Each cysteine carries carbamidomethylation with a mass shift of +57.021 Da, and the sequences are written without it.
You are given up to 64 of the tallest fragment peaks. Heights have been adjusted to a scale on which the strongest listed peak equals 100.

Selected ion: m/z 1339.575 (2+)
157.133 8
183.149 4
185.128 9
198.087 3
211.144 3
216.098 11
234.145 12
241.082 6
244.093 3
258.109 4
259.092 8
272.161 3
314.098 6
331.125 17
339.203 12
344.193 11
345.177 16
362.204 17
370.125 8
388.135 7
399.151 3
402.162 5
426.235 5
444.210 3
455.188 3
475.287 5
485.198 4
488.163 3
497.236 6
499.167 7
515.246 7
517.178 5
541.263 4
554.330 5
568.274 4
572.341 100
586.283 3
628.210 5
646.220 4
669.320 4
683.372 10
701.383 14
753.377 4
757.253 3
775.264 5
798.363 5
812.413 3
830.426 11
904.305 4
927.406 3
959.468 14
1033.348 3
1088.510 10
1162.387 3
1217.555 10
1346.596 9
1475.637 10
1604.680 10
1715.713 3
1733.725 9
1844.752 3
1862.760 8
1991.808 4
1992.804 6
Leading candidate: ALSQDATEEEEEEEEEEEPIQSK, 99%
Bond coverage: 19 of 22
Stretches of unproven order: A1-L2, Q4-D5, S22-K23
Annotation:
  572.341 y5+
  331.125 int. SQD
  362.204 y3+
  345.177 y3-NH3+
  701.383 y6+
  959.468 y8+
  339.203 int. PIQ
  234.145 y2+
  216.098 int. SQ
  344.193 y3-H2O+
  830.426 y7+
  1475.637 y12+
  1088.510 y9+
  683.372 y6-H2O+
  1217.555 y10+
  1604.680 y13+
  185.128 b2+
  1733.725 y14+
  1346.596 y11+
  157.133 a2+
  1862.760 y15+
  259.092 int. EE
  370.125 int. EEE-H2O
  388.135 int. EEE
  515.246 b5+
  1992.804 y16+ 13C
  497.236 b5-H2O+
  241.082 int. EE-H2O
  426.235 int. PIQS
  475.287 y4+
  402.162 int. SQDA
  554.330 y5-H2O+
  798.363 b8-H2O+
  517.178 int. EEEE
  669.320 b7-H2O+
  183.149 int. PI-CO
  1991.808 y16+
  568.274 b6-H2O+
  211.144 int. PI
  444.210 int. LSQD
  198.087 int. SQ-H2O
  272.161 b3+
  1715.713 y14-H2O+
  1844.752 y15-H2O+
  927.406 b9-H2O+
  586.283 b6+
  812.413 y7-H2O+
  244.093 int. QD

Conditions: organism=Cricetulus griseus. Sample details: strain: CHO-K1GS (non-antibody producing); material: cell pellet; medium: CD FortiCHO with 4 mM L-glutamine; treatment: cycloheximide before harvest; dose: 100 µg/ml for 5 min; time: 96 h (exponential phase). Protease used: trypsin. Data were collected with HCD fragmentation on Orbitrap Eclipse.